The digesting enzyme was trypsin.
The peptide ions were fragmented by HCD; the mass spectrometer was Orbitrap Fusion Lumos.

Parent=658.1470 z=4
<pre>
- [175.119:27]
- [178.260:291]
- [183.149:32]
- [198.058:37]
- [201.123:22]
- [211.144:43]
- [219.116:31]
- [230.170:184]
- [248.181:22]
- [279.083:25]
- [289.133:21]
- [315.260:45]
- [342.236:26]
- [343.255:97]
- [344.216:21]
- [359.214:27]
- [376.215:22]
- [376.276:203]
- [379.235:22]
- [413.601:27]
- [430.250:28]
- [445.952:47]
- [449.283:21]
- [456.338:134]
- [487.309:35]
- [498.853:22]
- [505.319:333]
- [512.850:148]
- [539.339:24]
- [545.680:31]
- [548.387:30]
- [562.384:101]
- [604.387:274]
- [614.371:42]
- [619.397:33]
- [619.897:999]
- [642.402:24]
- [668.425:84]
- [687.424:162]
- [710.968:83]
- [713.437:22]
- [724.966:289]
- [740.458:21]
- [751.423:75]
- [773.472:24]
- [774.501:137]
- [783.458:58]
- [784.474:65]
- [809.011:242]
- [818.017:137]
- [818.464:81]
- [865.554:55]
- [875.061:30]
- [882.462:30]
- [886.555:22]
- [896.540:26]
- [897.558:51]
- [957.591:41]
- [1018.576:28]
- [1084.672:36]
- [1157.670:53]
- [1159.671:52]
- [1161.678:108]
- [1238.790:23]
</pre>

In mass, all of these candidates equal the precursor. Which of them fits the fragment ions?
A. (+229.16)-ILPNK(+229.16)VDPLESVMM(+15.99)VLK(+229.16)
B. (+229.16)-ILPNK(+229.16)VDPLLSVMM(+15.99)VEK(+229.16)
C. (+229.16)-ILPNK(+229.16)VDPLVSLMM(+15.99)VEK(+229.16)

Which one? C, (+229.16)-ILPNK(+229.16)VDPLVSLMM(+15.99)VEK(+229.16).

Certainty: high
Explained peaks: LP-CO internal (183.149), SL internal (201.123), LP internal (211.144), cleaved tag (230.170), MM(+15.99) internal (279.083), a1 (315.260), b1 (343.255), y4-CH4SO²⁺ (344.216), y4²⁺ (376.215), y1 (376.276), b2 (456.338), y2-H2O (487.309), y2 (505.319), b5²⁺ (512.850), b6²⁺ (562.384), y3 (604.387), b7²⁺ (619.897), b8²⁺ (668.425), y4-CH4SO (687.424), b9²⁺ (724.966), y4 (751.423), b10²⁺ (774.501), PNK(+229.16)VD internal (783.458), b11-H2O²⁺ (809.011), b11²⁺ (818.017), y5-CH4SO (818.464), b12-H2O²⁺ (865.554), y5 (882.462), y7-CH4SO (1018.576), b7 (1238.790)
Likely interfering peptide: (+229.16)-EAIVAALLMR, charge 2, m/z 658.40; its peaks: y1 (175.119), b2 (430.250), b4 (642.402), b5 (713.437), y7 (773.472), b6 (784.474), y8 (886.555), b7 (897.558), y9 (957.591)